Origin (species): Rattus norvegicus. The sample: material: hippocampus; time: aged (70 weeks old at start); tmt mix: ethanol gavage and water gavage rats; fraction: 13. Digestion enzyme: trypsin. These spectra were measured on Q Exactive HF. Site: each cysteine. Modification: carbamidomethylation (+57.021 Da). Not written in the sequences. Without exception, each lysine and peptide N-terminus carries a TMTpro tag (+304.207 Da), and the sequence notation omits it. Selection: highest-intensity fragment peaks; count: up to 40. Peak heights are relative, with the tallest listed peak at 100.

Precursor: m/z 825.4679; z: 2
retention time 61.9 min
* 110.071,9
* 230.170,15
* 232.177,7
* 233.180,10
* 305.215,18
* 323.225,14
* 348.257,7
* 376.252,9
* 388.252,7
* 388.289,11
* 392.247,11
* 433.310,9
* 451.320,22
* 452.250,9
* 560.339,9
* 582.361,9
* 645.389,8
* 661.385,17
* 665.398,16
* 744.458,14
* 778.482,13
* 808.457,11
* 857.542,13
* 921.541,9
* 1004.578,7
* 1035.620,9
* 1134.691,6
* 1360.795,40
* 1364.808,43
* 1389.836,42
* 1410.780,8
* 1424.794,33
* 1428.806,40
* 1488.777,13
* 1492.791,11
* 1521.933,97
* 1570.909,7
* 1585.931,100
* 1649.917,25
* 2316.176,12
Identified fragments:
* 451.32 = y1
* 582.36 = y2
* 452.25 = b1
* 808.46 = b5
* 921.54 = b6
* 433.31 = y1-H2O
* 665.40 = y3-CH4SO
* 778.48 = y4-CH4SO
* 1035.62 = y7-CH4SO
* 1134.69 = y8-CH4SO
* 645.39 = b4-CH4SO
* 744.46 = b5-CH4SO
* 857.54 = b6-CH4SO
* 1004.58 = b7-CH4SO
* 305.22 = tag ion
Sequence: M[Oxidation]VGTVIM[Oxidation]MK
Probability: 90%
Mods: oxidation on M1 and oxidation on M7 | Elemental formula: C59[13C]14H130N12[15N]4O19S3 | Calculated monoisotopic mass: 1648.9211 Da | Precursor mass error: +0.1 ppm | Share of listed intensity explained: 23% | Bonds covered: 5 of 8 | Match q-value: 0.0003 | Source protein: Visinin-like protein 1 (Vsnl1, P62762) | Protein positions: 131-139 | Protein's organism: Rattus norvegicus | Precursor neutral mass: 1648.921 Da